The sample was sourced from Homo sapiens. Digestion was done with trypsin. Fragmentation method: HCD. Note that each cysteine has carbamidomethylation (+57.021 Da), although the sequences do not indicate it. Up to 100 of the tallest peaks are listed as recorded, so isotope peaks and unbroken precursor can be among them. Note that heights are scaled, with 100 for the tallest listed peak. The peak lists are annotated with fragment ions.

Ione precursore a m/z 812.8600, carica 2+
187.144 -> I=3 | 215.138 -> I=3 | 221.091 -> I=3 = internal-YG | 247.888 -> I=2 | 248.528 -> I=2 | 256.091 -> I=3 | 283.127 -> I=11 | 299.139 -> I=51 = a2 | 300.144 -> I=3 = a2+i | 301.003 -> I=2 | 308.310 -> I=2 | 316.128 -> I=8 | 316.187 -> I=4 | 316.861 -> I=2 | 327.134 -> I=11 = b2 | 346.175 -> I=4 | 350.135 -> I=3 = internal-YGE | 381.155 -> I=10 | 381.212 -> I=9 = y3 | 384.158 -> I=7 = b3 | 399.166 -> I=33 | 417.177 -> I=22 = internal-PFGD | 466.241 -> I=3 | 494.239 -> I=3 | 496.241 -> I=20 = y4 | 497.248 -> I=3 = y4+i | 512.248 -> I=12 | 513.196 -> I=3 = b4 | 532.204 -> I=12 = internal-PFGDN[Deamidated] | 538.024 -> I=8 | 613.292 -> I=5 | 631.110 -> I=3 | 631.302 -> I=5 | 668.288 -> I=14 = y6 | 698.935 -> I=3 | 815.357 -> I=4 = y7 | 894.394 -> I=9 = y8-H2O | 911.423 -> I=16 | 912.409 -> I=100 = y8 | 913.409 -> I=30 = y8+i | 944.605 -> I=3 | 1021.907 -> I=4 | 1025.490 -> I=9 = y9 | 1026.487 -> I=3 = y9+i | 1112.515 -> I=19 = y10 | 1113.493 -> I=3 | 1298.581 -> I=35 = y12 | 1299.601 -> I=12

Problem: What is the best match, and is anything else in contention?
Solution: YYGESLPFGDN[Deamidated]SFK, firm, 99%